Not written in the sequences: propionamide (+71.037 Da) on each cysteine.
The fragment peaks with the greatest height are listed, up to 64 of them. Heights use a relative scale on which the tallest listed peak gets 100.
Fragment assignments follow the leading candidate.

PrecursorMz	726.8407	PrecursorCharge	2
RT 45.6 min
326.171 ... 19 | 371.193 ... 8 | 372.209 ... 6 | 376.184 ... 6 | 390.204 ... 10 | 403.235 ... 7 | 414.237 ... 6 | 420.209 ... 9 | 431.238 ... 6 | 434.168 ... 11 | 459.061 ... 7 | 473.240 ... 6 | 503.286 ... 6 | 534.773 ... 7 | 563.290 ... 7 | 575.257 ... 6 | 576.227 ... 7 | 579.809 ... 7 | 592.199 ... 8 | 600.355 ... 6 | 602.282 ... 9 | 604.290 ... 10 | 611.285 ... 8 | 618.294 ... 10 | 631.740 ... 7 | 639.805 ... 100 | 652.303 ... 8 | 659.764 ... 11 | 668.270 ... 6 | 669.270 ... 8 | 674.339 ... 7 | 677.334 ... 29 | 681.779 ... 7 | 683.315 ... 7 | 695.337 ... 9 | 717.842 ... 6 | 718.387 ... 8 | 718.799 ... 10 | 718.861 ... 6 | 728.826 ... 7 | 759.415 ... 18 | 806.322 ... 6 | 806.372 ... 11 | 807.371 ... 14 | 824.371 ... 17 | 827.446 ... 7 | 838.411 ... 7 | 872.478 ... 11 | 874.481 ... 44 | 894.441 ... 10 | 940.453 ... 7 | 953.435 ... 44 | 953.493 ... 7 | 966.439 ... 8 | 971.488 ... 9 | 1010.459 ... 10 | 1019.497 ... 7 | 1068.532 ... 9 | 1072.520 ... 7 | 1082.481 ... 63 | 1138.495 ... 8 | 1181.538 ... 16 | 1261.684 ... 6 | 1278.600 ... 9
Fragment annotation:
y3	390.204
y4	503.286
y5	677.334
y6	806.372
y7	953.435
y8	1082.481
y9	1181.538
y10	1278.600
y10(2+)	639.805
y11(2+)	683.315
b4	371.193
precursor-18(2+)	717.842
internal PVE	326.171
internal VEF	376.184
internal PVEF	473.240
internal PVEFE	602.282
Putative peptide: SSPVEFECINEK
Chance of being right: 99%
Calculated monoisotopic mass: 1451.6602 Da; Precursor mass error: +4.5 ppm; Matched intensity: 45%; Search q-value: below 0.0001; Taxon: Homo sapiens; Neutral mass: 1451.667 Da

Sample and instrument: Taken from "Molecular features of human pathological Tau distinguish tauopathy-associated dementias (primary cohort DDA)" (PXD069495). Sample source (organism): Homo sapiens. Experimental condition: material: cerebral cortex; clinical group: Alzheimer disease; extract: sarkosyl-insoluble fraction. The protease here was trypsin. Instrument for these spectra: timsTOF Pro.